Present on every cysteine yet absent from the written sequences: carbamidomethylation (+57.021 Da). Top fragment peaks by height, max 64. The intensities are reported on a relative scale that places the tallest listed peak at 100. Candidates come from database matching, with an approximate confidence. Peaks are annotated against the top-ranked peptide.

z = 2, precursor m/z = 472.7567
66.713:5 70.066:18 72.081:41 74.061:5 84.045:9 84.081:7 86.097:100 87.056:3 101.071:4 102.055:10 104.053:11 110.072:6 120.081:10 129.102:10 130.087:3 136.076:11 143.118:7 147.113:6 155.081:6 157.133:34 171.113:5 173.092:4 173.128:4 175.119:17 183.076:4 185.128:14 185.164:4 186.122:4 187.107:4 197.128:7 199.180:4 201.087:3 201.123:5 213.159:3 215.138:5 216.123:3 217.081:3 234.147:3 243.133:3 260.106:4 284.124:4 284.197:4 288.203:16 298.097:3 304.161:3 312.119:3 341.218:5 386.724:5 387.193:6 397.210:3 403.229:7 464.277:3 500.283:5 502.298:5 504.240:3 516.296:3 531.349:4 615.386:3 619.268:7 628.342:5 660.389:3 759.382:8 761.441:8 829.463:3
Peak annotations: immonium V at 72.081 | immonium E-H2O at 84.045 | immonium L/I at 86.097 | a1 at 102.055 | a2 at 173.092 | y1 at 175.119 | b2-H2O at 183.076 | internal-LV-CO at 185.164 | b2 at 201.087 | internal-LV at 213.159 | internal-EL-CO at 215.138 | internal-EL at 243.133 | y2 at 288.203 | b3-H2O at 312.119 | y3 at 403.229 | y4 at 502.298 | y5 at 615.386
Candidate peptides:
- EAELVDIR | confident, 99%
Mods: none
Monoisotopic mass: 943.4975 Da
Precursor error: +1.5 ppm
Species: Giardia intestinalis
Neutral mass: 943.499 Da

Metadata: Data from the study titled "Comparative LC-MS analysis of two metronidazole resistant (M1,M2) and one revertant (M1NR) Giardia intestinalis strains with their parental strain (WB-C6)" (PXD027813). Species: Giardia lamblia ATCC 50803. Trophozoites grown to 80% confluence in TYI-S-33, PBS-washed pellets lysed in octyl glucopyranoside/6 M urea, reduced, alkylated, on-filter trypsin digest; label-free 150 min C18 reversed-phase gradient on Q Exactive Plus Orbitrap. Conditions of this sample: material: trophozoite cells; medium: TYI-S-33; strain: WB-C6; genotype: parental, metronidazole sensitive. Enzymatic digestion was performed using trypsin. Fragment spectra were generated by HCD and measured on Q Exactive Plus.